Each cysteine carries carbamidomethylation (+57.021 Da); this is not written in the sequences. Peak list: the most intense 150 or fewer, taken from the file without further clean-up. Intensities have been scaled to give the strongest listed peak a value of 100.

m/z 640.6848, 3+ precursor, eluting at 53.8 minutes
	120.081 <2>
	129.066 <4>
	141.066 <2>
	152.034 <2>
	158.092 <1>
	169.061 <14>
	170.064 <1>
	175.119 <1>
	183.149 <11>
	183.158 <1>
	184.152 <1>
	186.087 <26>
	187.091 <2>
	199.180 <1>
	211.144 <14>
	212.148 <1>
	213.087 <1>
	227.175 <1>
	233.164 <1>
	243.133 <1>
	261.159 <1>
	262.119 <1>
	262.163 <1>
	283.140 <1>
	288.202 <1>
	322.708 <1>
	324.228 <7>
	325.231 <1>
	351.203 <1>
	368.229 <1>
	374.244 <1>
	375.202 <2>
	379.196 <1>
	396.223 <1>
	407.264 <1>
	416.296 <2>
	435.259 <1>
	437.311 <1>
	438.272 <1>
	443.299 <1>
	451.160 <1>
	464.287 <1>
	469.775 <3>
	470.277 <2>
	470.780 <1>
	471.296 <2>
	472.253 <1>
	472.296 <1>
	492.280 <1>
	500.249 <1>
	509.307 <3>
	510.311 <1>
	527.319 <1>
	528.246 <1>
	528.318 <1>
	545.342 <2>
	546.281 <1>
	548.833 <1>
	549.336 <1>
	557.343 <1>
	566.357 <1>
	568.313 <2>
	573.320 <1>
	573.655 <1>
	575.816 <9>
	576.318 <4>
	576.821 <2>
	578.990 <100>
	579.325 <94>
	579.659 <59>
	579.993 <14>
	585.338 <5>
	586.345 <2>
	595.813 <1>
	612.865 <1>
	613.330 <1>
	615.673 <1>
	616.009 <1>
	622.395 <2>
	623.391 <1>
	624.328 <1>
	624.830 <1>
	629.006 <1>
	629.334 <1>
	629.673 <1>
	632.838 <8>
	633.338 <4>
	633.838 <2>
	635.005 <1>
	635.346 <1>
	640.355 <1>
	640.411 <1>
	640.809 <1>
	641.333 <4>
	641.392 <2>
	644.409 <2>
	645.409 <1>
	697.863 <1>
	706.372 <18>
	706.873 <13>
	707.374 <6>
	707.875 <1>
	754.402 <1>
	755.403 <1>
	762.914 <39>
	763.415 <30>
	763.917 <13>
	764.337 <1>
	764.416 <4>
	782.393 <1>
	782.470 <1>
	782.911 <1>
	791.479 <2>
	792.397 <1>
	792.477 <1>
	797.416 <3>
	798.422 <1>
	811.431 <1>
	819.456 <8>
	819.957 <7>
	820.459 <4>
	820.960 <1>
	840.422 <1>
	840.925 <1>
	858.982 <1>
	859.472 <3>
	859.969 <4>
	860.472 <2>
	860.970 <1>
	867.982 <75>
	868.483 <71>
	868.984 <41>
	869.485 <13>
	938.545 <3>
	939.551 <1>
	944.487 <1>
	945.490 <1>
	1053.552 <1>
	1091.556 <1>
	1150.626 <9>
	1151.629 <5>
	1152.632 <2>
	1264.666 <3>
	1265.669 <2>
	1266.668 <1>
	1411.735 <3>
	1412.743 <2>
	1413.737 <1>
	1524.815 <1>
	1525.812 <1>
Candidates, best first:
1) GQPIIFNPDFFVEKLR (confidence 0.99)
PTMs: none
Error: +1.1 ppm
Intensity explained: 94%
Measured neutral mass: 1919.033 Da
Fragment assignments:
* 175.119 = y1
* 288.202 = y2
* 416.296 = y3
* 545.342 = y4
* 644.409 = y5
* 322.708 = y5++
* 791.479 = y6
* 938.545 = y7
* 469.775 = y7++
* 1150.626 = y9
* 575.816 = y9++
* 1264.666 = y10
* 632.838 = y10++
* 1411.735 = y11
* 706.372 = y11++
* 1524.815 = y12
* 762.914 = y12++
* 819.456 = y13++
* 867.982 = y14++
* 578.990 = y14+++
* 186.087 = b2
* 283.140 = b3
* 396.223 = b4
* 509.307 = b5
* 624.328 = y10-NH3++
* 697.863 = y11-NH3++
* 754.402 = y12-NH3++
* 858.982 = y14-H2O++
* 859.472 = y14-NH3++
* 169.061 = b2-NH3
* 379.196 = b4-NH3
* 492.280 = b5-NH3
* 158.092 = a2
* 368.229 = a4
* 635.005 = prec-NH3+++
* 183.149 = internal PI-CO
* 199.180 = internal II-CO
* 211.144 = internal PI
* 213.087 = internal PD
* 227.175 = internal II
* 233.164 = internal IF-CO
* 261.159 = internal IF
* 262.119 = internal FN
* 324.228 = internal PII
* 374.244 = internal IIF
* 375.202 = internal IFN
* 471.296 = internal PIIF
* 472.253 = internal IFNP
* 585.338 = internal PIIFN
* 120.081 = F immonium
* 170.064 = b2-NH3 M+1
* 184.152 = internal PI-CO M+1
* 187.091 = b2 M+1
* 212.148 = internal PI M+1
* 325.231 = internal PII M+1
* 470.277 = y7++ M+1
* 470.780 = y7++ M+2
* 472.296 = internal PIIF M+1
* 510.311 = b5 M+1
* 576.318 = y9++ M+1
* 576.821 = y9++ M+2
* 579.325 = y14+++ M+1
* 579.659 = y14+++ M+2
* 579.993 = y14+++ M+3
* 586.345 = internal PIIFN M+1
* 624.830 = y10-NH3++ M+1
* 633.338 = y10++ M+1
* 633.838 = y10++ M+2
* 645.409 = y5 M+1
* 706.873 = y11++ M+1
* 707.374 = y11++ M+2
* 707.875 = y11++ M+3
* 763.415 = y12++ M+1
* 763.917 = y12++ M+2
* 764.416 = y12++ M+3
* 792.477 = y6 M+1
* 819.957 = y13++ M+1
* 820.459 = y13++ M+2
* 820.960 = y13++ M+3
* 859.969 = y14-NH3++ M+1
* 860.472 = y14-NH3++ M+2
* 860.970 = y14-NH3++ M+3
* 868.483 = y14++ M+1
* 868.984 = y14++ M+2
* 869.485 = y14++ M+3
* 939.551 = y7 M+1
* 1151.629 = y9 M+1
* 1152.632 = y9 M+2
* 1265.669 = y10 M+1
* 1266.668 = y10 M+2
* 1412.743 = y11 M+1
* 1413.737 = y11 M+2
* 1525.812 = y12 M+1

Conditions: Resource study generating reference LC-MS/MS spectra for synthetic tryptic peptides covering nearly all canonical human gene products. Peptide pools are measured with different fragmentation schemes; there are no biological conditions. Recorded for this sample: run type: standard. Fragmentation method: HCD. The sample consists of synthetic peptides.